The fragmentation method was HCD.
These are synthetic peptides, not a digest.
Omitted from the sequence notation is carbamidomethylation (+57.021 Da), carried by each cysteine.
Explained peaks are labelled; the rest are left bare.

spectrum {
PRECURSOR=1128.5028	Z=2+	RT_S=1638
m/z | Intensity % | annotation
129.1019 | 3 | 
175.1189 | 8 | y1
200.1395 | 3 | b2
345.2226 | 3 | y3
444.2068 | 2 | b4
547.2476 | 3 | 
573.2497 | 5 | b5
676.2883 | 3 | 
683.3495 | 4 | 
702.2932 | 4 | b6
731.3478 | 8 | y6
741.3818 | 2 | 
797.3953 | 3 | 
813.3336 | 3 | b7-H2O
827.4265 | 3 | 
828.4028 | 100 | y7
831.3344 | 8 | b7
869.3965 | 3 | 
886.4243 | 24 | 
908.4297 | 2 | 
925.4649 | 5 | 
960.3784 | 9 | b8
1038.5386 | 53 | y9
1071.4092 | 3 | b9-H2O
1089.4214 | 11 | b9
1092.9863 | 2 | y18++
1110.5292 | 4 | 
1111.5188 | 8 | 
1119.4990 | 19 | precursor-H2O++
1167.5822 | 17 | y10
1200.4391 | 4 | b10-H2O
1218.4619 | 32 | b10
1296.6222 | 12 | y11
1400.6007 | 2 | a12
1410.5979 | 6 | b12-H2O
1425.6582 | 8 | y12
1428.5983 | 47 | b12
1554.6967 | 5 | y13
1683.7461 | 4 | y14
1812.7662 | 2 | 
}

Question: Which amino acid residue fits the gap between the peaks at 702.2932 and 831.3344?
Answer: Peak-to-peak difference 129.0412; matches glutamate (E), residue mass 129.0426.

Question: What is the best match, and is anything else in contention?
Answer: AKDEEEEEEEPLPPCEAVR
Confidence: 99%
Lower-ranked matches: none

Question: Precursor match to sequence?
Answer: Compared with the calculated m/z (1128.5023), the error amounts to +0.5 ppm.

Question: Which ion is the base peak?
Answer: For m/z 828.4028, the assignment is y7: the last 7 residues (PPCEAVR), charge 1+.

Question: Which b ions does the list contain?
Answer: b2, b4, b5, b6, b7, b8, b9, b10 and b12.

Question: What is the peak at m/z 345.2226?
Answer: The identity of the m/z 345.2226 peak is y3: the last 3 residues (AVR), charge 1+.